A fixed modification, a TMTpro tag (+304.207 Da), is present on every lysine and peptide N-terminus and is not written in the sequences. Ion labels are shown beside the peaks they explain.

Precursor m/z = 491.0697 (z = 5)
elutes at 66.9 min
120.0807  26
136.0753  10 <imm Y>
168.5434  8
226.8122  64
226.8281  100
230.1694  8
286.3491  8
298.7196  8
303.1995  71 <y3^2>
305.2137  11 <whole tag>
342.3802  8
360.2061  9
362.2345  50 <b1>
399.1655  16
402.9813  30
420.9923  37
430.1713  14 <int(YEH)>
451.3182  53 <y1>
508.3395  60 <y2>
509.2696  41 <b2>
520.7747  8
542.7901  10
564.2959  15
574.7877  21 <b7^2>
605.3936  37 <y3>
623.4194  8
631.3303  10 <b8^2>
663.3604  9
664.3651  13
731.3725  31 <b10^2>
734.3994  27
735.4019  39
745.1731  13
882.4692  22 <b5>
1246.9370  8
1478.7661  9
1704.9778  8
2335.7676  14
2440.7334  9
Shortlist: {"GM[+15.9949]PLYEHIAELNGTPGK": "99%"}
Chemical formula: C97[13C]14H177N23[15N]4O32S | Error: -0.1 ppm | Explained intensity: 46% | Bonds covered: 9 of 16 | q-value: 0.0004 | Precursor neutral mass: 2450.312 Da

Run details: The protease here was trypsin. Spectra from Orbitrap Fusion Lumos.